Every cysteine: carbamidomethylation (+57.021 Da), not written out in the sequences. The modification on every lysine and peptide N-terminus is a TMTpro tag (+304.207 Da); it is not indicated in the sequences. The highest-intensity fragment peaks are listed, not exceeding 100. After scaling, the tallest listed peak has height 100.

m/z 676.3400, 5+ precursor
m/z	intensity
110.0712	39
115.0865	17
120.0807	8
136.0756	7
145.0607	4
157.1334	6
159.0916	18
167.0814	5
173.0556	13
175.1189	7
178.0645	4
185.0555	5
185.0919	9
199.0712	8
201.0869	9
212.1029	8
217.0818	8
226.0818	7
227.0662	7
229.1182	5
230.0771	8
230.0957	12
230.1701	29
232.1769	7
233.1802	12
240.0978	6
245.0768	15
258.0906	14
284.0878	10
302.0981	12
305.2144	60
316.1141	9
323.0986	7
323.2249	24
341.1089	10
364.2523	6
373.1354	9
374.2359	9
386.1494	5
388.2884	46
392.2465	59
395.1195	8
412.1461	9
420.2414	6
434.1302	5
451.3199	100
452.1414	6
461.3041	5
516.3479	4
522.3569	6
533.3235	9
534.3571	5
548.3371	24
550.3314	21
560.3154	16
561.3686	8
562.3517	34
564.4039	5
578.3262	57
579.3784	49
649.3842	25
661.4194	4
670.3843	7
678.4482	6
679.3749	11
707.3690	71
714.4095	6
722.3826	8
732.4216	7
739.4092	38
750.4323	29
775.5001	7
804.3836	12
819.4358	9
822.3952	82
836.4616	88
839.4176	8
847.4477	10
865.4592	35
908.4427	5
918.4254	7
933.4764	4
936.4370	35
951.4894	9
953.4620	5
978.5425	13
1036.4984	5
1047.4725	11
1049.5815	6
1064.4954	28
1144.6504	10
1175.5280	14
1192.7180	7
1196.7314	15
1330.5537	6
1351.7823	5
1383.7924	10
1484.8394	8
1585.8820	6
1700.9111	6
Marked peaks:
- 451.32: y1
- 579.38: y2
- 739.41: y3
- 836.46: y4
- 951.49: y5
- 1383.79: y6
- 1484.84: y7
- 1585.88: y8
- 1700.91: y9
- 392.25: b1
- 578.33: b2
- 707.37: b3
- 822.40: b4
- 936.44: b5
- 1064.50: b6
- 561.37: y2-18
- 562.35: y2-17
- 722.38: y3-17
- 819.44: y4-17
- 933.48: y5-18
- 560.32: b2-18
- 804.38: b4-18
- 918.43: b5-18
- 1047.47: b6-17
- 1175.53: b7-17
- 364.25: a1
- 550.33: a2
- 679.37: a3
- 908.44: a5
- 1036.50: a6
- 145.06: internal-GD-28
- 173.06: internal-GD
- 199.07: internal-DT-18
- 201.09: internal-EA
- 217.08: internal-DT
- 227.07: internal-ED-18
- 229.12: internal-LD
- 230.08: internal-DN
- 230.10: internal-PC-28
- 245.08: internal-ED
- 258.09: internal-PC
- 284.09: internal-GDE-18
- 302.10: internal-GDE
- 316.11: internal-DEA
- 373.14: internal-GDEA
- 386.15: internal-PCQ
- 516.35: internal-TK-18
- 534.36: internal-TK
- 548.34: internal-KD
- 649.38: internal-TKD
- 750.43: internal-DTTK
- 159.09: immonium W
- 305.21: intact tag
Assignment: SWEDNQQGDEALDTTKDPCQK
Conf.: near certain
Modifications: only the fixed ones
Chemical formula: C124[13C]21H228N32[15N]6O51S
Calculated monoisotopic mass: 3376.6663 Da
Share of listed intensity explained: 70%
Backbone bonds with an ion: 15 of 20
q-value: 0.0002
Protein match: SPARC/osteonectin, cwcv and kazal like domains proteoglycan 2 (Spock2, A0ABK0M3A9)
Residues: 72-92
Order not shown by the fragments: Q7-L12

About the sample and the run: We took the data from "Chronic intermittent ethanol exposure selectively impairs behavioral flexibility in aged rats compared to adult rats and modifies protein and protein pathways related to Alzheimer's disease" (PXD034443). Material from Rattus norvegicus was analysed. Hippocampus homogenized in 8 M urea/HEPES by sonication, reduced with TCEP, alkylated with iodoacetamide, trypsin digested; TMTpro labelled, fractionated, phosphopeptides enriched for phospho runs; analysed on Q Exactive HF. Sample conditions: material: hippocampus; time: young adult (8 weeks old at start); tmt mix: ethanol gavage and water gavage rats; fraction: 16. The protease here was trypsin. What were the spectra measured on? Q Exactive HF.